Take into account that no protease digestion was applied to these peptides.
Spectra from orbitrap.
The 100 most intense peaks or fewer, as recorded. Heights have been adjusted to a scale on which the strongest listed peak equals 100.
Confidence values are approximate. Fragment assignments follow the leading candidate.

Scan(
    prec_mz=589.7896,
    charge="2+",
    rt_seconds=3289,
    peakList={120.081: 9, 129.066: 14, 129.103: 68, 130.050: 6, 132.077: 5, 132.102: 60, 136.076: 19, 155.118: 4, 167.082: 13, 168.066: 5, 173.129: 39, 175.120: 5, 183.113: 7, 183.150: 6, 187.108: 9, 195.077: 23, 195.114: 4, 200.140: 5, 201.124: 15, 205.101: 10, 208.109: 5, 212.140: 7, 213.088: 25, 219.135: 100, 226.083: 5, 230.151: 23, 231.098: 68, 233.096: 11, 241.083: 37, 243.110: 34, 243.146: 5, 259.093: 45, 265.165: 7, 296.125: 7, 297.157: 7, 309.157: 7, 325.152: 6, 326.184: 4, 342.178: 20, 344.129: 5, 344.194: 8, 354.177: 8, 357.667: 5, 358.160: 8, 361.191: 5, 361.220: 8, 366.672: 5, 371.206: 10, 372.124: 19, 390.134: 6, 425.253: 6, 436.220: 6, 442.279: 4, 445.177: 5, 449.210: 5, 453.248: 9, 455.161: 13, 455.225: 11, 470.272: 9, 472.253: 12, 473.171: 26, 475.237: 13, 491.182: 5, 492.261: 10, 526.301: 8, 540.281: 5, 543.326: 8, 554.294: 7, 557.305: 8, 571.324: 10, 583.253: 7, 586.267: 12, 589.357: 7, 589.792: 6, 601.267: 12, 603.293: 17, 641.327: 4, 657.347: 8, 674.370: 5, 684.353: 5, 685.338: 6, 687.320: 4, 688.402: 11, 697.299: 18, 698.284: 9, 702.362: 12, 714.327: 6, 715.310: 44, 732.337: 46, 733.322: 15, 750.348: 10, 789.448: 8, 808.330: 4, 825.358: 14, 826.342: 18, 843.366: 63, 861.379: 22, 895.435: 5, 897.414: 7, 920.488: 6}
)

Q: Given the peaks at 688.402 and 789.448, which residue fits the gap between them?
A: Gap: 101.046 | Match: threonine (T) | Residue mass: 101.048

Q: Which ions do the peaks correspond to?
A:
* 132.102 = y1
* 187.108 = VS internal
* 201.124 = y2-H2O
* 205.101 = MT-CO internal
* 212.140 = TK-H2O internal
* 219.135 = y2
* 230.151 = TK internal
* 231.098 = a2
* 233.096 = MT internal
* 241.083 = b2-H2O
* 243.110 = NQ internal
* 243.146 = KN internal
* 259.093 = b2
* 326.184 = TKN-H2O internal
* 342.178 = NQV internal
* 344.194 = TKN internal
* 358.160 = b6-H2O++
* 361.191 = MTK internal
* 371.206 = KNQ internal
* 372.124 = b3-H2O
* 390.134 = b3
* 470.272 = KNQV internal
* 472.253 = TKNQ internal
* 473.171 = b4-H2O
* 475.237 = MTKN internal
* 491.182 = b4
* 589.792 = p++
* 601.267 = b5-H2O
* 688.402 = y6
* 715.310 = b6-H2O
* 733.322 = b6
* 789.448 = y7
* 843.366 = b7-H2O
* 861.379 = b7
* 920.488 = y8

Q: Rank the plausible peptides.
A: EEMTKNQVSL, 0.99